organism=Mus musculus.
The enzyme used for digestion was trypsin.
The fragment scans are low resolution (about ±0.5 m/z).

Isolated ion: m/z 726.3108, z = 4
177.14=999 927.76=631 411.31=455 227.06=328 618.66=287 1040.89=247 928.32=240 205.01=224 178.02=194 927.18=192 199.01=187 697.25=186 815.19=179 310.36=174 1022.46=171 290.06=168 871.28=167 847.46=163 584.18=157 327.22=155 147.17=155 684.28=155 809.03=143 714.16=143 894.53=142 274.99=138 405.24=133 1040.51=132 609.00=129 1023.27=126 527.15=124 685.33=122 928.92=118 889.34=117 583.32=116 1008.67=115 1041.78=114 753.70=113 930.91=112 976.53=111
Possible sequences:
- GFNC(cam)ESKPEPEETC(cam)FDKYTGN(deam)TYK 90%
Modified residues: carbamidomethylation on C4, carbamidomethylation on C14 and deamidation on N21 | Chemical formula: C125H180N30O46S2 | Mass error: +1.1 ppm | Bonds covered: 11 of 23 | From protein: Fibronectin (Fn1, P11276) | Residues: 85-108 | Taxon: Mus musculus
Marked peaks: 147.17: y1 | 310.36: y2 | 411.31: y3 | 583.32: y5 | 684.28: y6 | 847.46: y7 | 927.76: y15 2+ | 1040.89: y17 2+ | 809.03: y20 3+ | 205.01: b2 | 753.70: b13 2+ | 177.14: a2